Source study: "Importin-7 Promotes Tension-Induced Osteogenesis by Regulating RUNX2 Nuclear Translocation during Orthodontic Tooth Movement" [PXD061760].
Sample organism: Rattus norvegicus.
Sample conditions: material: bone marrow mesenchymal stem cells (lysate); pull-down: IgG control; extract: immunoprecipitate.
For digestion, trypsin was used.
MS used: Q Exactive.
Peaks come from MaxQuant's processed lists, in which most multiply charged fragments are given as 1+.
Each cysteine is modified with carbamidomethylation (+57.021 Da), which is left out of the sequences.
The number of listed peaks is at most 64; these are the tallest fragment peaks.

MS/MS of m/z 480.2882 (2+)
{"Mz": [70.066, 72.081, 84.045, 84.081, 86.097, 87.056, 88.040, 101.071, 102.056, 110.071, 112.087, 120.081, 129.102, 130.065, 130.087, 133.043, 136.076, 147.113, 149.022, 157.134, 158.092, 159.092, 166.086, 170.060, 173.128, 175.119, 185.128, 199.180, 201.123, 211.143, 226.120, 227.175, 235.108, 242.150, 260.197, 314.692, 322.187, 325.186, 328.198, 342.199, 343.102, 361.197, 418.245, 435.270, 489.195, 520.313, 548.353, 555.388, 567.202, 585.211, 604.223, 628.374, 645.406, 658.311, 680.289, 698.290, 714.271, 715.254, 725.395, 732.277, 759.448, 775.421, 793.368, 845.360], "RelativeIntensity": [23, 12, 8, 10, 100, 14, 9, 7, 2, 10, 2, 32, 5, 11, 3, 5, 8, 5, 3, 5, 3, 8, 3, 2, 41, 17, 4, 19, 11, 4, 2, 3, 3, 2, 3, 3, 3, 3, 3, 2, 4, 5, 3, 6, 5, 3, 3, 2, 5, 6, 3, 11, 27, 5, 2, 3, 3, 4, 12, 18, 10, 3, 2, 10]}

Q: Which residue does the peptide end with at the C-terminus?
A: It is arginine (R).

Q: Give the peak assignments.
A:
- y1+ +R, 175.119
- y2+ +F, 322.187
- y3+ +L, 435.270
- y4+ +I, 548.353
- y5+ +P, 645.406
- y6+ +N, 759.448
- b2+ +SL, 201.123
- y1-NH3+, 158.092
- y3-NH3+, 418.245
- y5-NH3+, 628.374
- y5-NH3++, 314.692
- a2+, 173.128
- int. IL-CO, 199.180
- int. PI, 211.143
- int. IL, 227.175
- int. LNP, 325.186
- P immonium, 70.066
- L/I immonium, 86.097
- N immonium, 87.056
- R-NH3 immonium, 112.087
- F immonium, 120.081

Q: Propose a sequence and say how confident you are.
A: SLNPILFR
Probability: 0.99
Not ruled out: nothing close